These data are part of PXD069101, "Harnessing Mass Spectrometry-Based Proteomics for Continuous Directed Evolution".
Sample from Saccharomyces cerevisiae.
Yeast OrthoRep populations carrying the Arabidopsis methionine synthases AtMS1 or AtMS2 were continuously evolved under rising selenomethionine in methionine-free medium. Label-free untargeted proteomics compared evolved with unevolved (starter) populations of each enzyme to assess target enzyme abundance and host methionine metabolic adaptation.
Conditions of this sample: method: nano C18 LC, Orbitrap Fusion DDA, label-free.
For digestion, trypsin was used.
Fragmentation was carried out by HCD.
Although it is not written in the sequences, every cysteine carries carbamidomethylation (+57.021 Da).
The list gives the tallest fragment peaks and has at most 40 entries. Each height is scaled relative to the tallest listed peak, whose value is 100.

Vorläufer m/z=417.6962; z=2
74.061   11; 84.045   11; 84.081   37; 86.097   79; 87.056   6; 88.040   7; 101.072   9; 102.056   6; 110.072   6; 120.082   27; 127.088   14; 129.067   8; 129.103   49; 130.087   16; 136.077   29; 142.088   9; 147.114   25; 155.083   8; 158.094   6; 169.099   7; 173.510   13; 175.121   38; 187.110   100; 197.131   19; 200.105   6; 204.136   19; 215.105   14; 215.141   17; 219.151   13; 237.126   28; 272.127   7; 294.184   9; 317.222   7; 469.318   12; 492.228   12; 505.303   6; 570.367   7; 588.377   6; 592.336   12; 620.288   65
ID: DVGAAMDR
Confidence in the match: 98%
Mods: none
Chemical formula: C32H55N11O13S
Calculated monoisotopic mass: 833.3702 Da
Error: +9.2 ppm
Matched intensity: 33%
Protein match: Arginine--tRNA ligase, cytoplasmic (YDR341C, Q05506)
Position in protein: 351-358
Taxon: Saccharomyces cerevisiae
Neutral mass: 833.378 Da
Marked peaks:
ion	m/z
a1	88.040
y1-NH3	158.094
y1	175.121
a2	187.110
int(GAA)	200.105
b2	215.105
b3	272.127
y4	492.228
y6	620.288